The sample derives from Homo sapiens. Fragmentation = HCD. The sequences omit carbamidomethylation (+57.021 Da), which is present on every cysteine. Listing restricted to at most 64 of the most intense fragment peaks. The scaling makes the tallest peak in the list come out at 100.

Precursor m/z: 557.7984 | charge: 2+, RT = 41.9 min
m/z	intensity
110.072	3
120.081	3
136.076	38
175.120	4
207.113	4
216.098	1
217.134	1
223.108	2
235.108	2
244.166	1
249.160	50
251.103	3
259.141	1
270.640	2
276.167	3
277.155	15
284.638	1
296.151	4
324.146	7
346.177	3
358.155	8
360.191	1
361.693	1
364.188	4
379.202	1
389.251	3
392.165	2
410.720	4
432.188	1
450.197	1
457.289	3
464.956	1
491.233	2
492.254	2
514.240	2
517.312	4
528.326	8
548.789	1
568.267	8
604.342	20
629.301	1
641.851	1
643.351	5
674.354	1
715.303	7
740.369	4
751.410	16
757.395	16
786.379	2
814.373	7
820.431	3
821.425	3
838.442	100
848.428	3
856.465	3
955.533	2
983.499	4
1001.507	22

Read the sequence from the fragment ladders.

The precursor at m/z 557.7984, charge 2+, has a neutral mass of 1113.582 Da.

y ions in order from the C-terminus, measured from water plus a proton (19.018):
y1 175.120: +156.102 = R
y2 276.167: +101.047 = T
y3 389.251: +113.084 = L/I
y4 517.312: +128.061 = Q
y5 604.342: +87.030 = S
y6 751.410: +147.068 = F
y7 838.442: +87.032 = S
y8 1001.507: +163.065 = Y
Last y ion to whole peptide (MH+): 113.08 = L/I

Reading the b ions from the N-terminus, with a proton (1.007) as the start:
b2 277.155: +276.148 = a gap that fits L/I + Y (order open)
b3 364.188: +87.033 = S

IYSFSQITR matches; calculated mass 1113.582 Da. Note that the steps do not separate L from I.

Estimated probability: 99%
Matched peaks: 175.120 [y1+] | 276.167 [y2+] | 389.251 [y3+] | 517.312 [y4+] | 604.342 [y5+] | 751.410 [y6+] | 838.442 [y7+] | 1001.507 [y8+] | 277.155 [b2+] | 364.188 [b3+] | 820.431 [y7-H2O+] | 410.720 [y7-H2O++] | 983.499 [y8-H2O+] | 492.254 [y8-H2O++] | 346.177 [b3-H2O+] | 821.425 [b7-H2O+] | 249.160 [a2+] | 548.789 [prec-H2O++] | 207.113 [internal SF-CO] | 216.098 [internal SQ] | 223.108 [internal YS-CO] | 235.108 [internal SF] | 251.103 [internal YS] | 450.197 [internal SFSQ] | 120.081 [immonium F] | 136.076 [immonium Y]